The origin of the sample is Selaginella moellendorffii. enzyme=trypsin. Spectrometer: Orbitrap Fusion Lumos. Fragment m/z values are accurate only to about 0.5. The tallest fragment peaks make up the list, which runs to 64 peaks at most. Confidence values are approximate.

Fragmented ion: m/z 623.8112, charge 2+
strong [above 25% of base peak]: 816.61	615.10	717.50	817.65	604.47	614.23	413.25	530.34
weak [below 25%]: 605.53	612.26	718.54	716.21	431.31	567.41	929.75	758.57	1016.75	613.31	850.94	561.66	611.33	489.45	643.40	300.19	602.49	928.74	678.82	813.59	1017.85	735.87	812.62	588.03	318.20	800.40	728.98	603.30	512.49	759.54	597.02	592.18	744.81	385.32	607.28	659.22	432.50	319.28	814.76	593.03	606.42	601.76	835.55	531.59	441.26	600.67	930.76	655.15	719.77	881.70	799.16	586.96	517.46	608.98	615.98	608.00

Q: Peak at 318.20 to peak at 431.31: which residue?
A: The step is 113.11; leucine or isoleucine (L/I) has residue mass 113.08 and matches it.

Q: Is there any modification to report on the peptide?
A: The answer is no.

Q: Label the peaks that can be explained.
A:
319.28 y3 +GDK
489.45 y5 +GL
604.47 y6 +D
717.50 y7 +L
816.61 y8 +V
929.75 y9 +I
1016.75 y10 +S
318.20 b3 +DDS
431.31 b4 +I
530.34 b5 +V
643.40 b6 +L
758.57 b7 +D
928.74 b9 +GL
300.19 b3-H2O
413.25 b4-H2O
512.49 b5-H2O
615.10 precursor-H2O(2+)
718.54 y7+i
759.54 b7+i
817.65 y8+i
930.76 y9+i
1017.85 y10+i

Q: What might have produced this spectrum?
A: DDSIVLDGLGDK
Posterior probability: 99%
Could also be: none close

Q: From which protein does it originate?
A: Uncharacterized protein (SELMODRAFT_108429, D8S490), residues 341 to 352 (other genes whose proteins hold it: 1).

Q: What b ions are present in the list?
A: b3, b4, b5, b6, b7 and b9.

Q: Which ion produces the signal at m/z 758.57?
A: At m/z 758.57: b7, corresponding to the first 7 residues (DDSIVLD), charge 1+.